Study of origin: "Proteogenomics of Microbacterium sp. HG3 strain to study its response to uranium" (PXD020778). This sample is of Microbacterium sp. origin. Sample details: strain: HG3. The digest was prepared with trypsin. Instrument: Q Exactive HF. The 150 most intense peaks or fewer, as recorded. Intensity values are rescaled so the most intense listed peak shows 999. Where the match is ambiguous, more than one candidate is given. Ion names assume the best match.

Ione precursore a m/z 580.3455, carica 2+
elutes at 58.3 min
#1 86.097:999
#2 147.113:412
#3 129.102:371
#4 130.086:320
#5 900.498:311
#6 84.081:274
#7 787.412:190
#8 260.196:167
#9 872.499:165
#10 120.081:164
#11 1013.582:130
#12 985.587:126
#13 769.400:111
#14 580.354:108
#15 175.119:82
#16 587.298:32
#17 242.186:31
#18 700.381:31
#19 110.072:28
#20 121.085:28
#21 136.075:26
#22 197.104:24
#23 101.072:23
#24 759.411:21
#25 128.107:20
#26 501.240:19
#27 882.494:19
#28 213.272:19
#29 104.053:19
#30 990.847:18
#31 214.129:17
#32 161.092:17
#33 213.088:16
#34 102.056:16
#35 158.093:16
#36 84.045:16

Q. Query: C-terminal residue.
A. Residue: lysine (K).

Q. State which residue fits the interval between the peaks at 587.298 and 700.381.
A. Observed difference: 113.083. Matching residue: leucine or isoleucine (L/I). Residue mass: 113.084.

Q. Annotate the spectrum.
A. 147.113 is y1 +K | 260.196 is y2 +L | 214.129 is b2 +GR | 587.298 is b5 +EIM | 700.381 is b6 +L | 787.412 is b7 +S | 900.498 is b8 +L | 1013.582 is b9 +L | 129.102 is y1-H2O | 130.086 is y1-NH3 | 242.186 is y2-H2O | 197.104 is b2-NH3 | 769.400 is b7-H2O | 882.494 is b8-H2O | 872.499 is a8 | 985.587 is a9 | 84.045 is imm E-H2O | 84.081 is imm K-NH3 | 86.097 is imm L/I | 102.056 is imm E | 104.053 is imm M

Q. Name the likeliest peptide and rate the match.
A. {"GREIMLSLLK": "high, 99%"}

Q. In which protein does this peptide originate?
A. Pyruvate dehydrogenase (Acetyl-transferring), homodimeric type (aceE, A0ACD4BAR4, Microbacterium maritypicum), residues 40 to 49 (other genes whose proteins hold it: 1).

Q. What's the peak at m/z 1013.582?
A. The peak at m/z 1013.582 belongs to b9, i.e. the first 9 residues (GREIMLSLL), charge 1+.

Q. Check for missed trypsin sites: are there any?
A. missed=1; after R2.

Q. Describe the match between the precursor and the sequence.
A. The mass error is -2.6 ppm, as the calculated m/z is 580.3470.